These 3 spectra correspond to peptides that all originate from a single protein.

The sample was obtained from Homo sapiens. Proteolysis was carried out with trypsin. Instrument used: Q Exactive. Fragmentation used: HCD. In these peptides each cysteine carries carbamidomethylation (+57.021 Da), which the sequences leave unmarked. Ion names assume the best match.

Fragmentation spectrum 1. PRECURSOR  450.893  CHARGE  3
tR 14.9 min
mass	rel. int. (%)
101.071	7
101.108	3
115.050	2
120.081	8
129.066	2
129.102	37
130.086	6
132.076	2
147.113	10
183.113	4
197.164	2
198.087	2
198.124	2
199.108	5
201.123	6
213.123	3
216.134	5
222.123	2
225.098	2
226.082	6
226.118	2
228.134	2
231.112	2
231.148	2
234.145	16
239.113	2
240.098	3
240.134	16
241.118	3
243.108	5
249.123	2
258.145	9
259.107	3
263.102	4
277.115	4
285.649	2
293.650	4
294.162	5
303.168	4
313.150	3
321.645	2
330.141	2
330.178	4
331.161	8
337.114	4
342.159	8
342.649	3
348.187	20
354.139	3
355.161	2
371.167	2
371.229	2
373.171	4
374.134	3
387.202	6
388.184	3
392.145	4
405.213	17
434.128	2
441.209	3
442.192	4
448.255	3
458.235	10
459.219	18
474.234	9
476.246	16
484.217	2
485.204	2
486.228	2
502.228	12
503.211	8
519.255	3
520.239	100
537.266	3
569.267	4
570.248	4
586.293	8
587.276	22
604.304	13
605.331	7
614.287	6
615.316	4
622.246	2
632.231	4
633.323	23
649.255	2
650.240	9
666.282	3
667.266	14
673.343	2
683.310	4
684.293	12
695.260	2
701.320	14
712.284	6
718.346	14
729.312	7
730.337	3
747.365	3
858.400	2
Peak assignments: 147.113 is y1 | 234.145 is y2 | 348.187 is y3 | 476.246 is y4 | 604.304 is y5 | 718.346 is y6 | 258.145 is b2 | 405.213 is b3 | 520.239 is b4 | 633.323 is b5 | 747.365 is b6 | 129.102 is y1-H2O | 130.086 is y1-NH3 | 216.134 is y2-H2O | 330.178 is y3-H2O | 331.161 is y3-NH3 | 458.235 is y4-H2O | 459.219 is y4-NH3 | 586.293 is y5-H2O | 587.276 is y5-NH3 | 293.650 is y5-H2O^2 | 701.320 is y6-NH3 | 240.134 is b2-H2O | 241.118 is b2-NH3 | 387.202 is b3-H2O | 388.184 is b3-NH3 | 502.228 is b4-H2O | 503.211 is b4-NH3 | 615.316 is b5-H2O | 730.337 is b6-NH3 | 858.400 is b7-NH3 | 101.108 is a1 | 605.331 is a5 | 228.134 is int. IN | 243.108 is int. NQ | 249.123 is int. EF-CO | 259.107 is int. EF-H2O | 263.102 is int. FD | 277.115 is int. EF | 330.141 is int. QNS | 371.167 is int. NQQ | 374.134 is int. EFD-H2O | 392.145 is int. EFD | 101.071 is Imm-Q | 120.081 is Imm-F
Best candidate: KEFDINQQNSK
Estimated confidence: high, 99%

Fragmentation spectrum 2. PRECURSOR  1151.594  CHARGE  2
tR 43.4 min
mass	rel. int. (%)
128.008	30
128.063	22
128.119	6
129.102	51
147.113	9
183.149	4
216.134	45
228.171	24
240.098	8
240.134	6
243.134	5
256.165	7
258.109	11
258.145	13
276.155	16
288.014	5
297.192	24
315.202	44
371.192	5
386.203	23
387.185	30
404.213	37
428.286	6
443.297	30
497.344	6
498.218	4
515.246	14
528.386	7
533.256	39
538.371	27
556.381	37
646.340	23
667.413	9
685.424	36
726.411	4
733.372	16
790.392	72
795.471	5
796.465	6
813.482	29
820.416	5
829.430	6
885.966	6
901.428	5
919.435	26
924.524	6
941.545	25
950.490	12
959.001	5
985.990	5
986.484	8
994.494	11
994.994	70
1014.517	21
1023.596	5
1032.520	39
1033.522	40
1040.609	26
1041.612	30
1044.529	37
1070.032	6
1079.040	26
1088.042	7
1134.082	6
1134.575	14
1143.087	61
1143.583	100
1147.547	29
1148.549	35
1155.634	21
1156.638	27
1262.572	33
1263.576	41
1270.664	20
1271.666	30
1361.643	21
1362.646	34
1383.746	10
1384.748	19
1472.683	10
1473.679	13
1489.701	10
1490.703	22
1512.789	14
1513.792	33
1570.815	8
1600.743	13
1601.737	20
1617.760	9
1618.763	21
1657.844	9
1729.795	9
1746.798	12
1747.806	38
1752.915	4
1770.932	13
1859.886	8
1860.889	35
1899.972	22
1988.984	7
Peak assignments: 147.113 is y1 | 276.155 is y2 | 404.213 is y3 | 533.256 is y4 | 646.340 is y5 | 733.372 is y6 | 790.392 is y7 | 919.435 is y8 | 1032.520 is y9 | 1147.547 is y10 | 1262.572 is y11 | 1361.643 is y12 | 1489.701 is y13 | 1617.760 is y14 | 1746.798 is y15 | 1859.886 is y16 | 994.494 is y17^2 | 216.134 is b2 | 315.202 is b3 | 443.297 is b4 | 556.381 is b5 | 685.424 is b6 | 813.482 is b7 | 941.545 is b8 | 1040.609 is b9 | 1155.634 is b10 | 1270.664 is b11 | 1383.746 is b12 | 1512.789 is b13 | 129.102 is y1-H2O | 258.145 is y2-H2O | 386.203 is y3-H2O | 387.185 is y3-NH3 | 515.246 is y4-H2O | 901.428 is y8-H2O | 1014.517 is y9-H2O | 1472.683 is y13-NH3 | 1600.743 is y14-NH3 | 297.192 is b3-H2O | 538.371 is b5-H2O | 667.413 is b6-H2O | 795.471 is b7-H2O | 820.416 is b15-NH3^2 | 1070.032 is b19-NH3^2 | 528.386 is a5 | 1143.087 is precursor-NH3^2 | 228.171 is int. KV | 240.098 is int. EQ-H2O | 243.134 is int. LE | 258.109 is int. EQ | 371.192 is int. LEQ | 1033.522 is y9 M+1 | 1041.612 is b9 M+1 | 1143.583 is precursor-NH3^2 M+1 | 1148.549 is y10 M+1 | 1156.638 is b10 M+1 | 1263.576 is y11 M+1 | 1271.666 is b11 M+1 | 1362.646 is y12 M+1 | 1473.679 is y13-NH3 M+1 | 1601.737 is y14-NH3 M+1
Best candidate: SKVKLEQQVDDLEGSLEQEK
Estimated confidence: high, 99%

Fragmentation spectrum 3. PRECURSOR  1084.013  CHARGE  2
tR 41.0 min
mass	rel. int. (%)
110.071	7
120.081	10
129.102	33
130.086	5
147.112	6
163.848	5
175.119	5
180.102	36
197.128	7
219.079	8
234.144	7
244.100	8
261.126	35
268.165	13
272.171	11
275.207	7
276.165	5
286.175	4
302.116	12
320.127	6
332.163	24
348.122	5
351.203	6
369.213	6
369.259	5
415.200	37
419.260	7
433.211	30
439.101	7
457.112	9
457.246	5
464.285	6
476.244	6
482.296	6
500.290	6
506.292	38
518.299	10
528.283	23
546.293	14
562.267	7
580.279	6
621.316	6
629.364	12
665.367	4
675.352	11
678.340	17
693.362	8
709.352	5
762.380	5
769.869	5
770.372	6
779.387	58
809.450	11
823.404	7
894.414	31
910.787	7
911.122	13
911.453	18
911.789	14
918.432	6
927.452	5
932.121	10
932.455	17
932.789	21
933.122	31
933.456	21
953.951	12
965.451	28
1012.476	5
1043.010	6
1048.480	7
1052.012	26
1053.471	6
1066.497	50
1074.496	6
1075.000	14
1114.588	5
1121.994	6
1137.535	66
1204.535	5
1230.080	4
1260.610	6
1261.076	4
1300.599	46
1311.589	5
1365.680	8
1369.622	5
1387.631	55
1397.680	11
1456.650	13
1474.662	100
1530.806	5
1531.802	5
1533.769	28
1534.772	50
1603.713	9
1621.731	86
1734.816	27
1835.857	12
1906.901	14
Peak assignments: 147.112 is y1 | 234.144 is y2 | 419.260 is y4 | 506.292 is y5 | 621.316 is y6 | 678.340 is y7 | 779.387 is y8 | 894.414 is y9 | 965.451 is y10 | 1066.497 is y11 | 1137.535 is y12 | 1300.599 is y13 | 1387.631 is y14 | 1474.662 is y15 | 1621.731 is y16 | 1734.816 is y17 | 1835.857 is y18 | 918.432 is y18^2 | 1906.901 is y19 | 953.951 is y19^2 | 261.126 is b2 | 332.163 is b3 | 433.211 is b4 | 546.293 is b5 | 693.362 is b6 | 129.102 is y1-H2O | 130.086 is y1-NH3 | 1048.480 is y11-H2O | 1369.622 is y14-H2O | 1456.650 is y15-H2O | 1603.713 is y16-H2O | 197.128 is b2-CH4SO | 268.165 is b3-CH4SO | 369.213 is b4-CH4SO | 415.200 is b4-H2O | 482.296 is b5-CH4SO | 528.283 is b5-H2O | 629.364 is b6-CH4SO | 675.352 is b6-H2O | 762.380 is b7-H2O | 1012.476 is b9-H2O | 518.299 is a5 | 665.367 is a6 | 1052.012 is precursor-CH4SO^2 | 1075.000 is precursor-H2O^2 | 219.079 is int. M[Oxidation]A | 286.175 is int. ATL | 302.116 is int. M[Oxidation]AT-H2O | 320.127 is int. M[Oxidation]AT | 120.081 is Imm-F
Best candidate: LM[Oxidation]ATLFSSYATADTGDSGKSK
Estimated confidence: high, 99%

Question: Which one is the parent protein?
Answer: Myosin-6 (MYH6, P13533).